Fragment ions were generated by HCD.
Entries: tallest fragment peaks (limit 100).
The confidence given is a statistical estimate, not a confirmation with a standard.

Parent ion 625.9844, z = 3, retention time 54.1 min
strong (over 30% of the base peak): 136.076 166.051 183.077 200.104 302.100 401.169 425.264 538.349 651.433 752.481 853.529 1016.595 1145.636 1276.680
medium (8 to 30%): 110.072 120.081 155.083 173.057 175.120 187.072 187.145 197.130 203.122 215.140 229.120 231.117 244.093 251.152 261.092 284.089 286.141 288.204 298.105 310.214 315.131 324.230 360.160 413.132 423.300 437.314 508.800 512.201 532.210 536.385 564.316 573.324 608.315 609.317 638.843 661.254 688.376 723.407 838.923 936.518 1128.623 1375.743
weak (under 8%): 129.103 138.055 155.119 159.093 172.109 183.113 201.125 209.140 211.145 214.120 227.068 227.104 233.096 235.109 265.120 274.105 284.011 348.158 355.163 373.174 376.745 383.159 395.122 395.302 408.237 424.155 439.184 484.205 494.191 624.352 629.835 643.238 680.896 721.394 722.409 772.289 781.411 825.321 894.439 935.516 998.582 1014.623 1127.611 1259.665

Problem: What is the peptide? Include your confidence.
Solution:
1. AQDGEVMEYTTILHLR (0.99)

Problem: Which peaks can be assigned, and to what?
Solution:
immonium H 110.07
immonium Y 136.08
a2 172.11
int(DG) 173.06
y1 175.12
b2-NH3 183.08
int(GE) 187.07
int(TI-CO) 187.15
int(TI-H2O) 197.13
b2 200.10
int(EV-CO) 201.13
int(VM-CO) 203.12
int(TI) 215.14
int(EV) 229.12
int(VM) 231.12
int(ME-CO) 233.10
int(QD) 244.09
int(LH) 251.15
int(ME) 261.09
int(YT) 265.12
int(DGE-H2O) 284.09
int(GEV) 286.14
y2 288.20
b3-NH3 298.11
int(DGE) 302.10
b3 315.13
int(EVM) 360.16
y6^2 376.75
int(DGEV) 401.17
y3-NH3 408.24
int(MEY) 424.16
y3 425.26
y8^2 508.80
y4 538.35
y9-H2O^2 564.32
y9^2 573.32
y10-H2O^2 629.84
y10^2 638.84
y5 651.43
y11^2 688.38
y6 752.48
y13^2 781.41
y14^2 838.92
y7 853.53
y15-NH3^2 894.44
y8-H2O 998.58
y8 1016.60
y9 1145.64
y10 1276.68
y11 1375.74

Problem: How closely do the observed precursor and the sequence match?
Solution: The theoretical value, m/z 625.9805, yields a relative error of +6.2 ppm.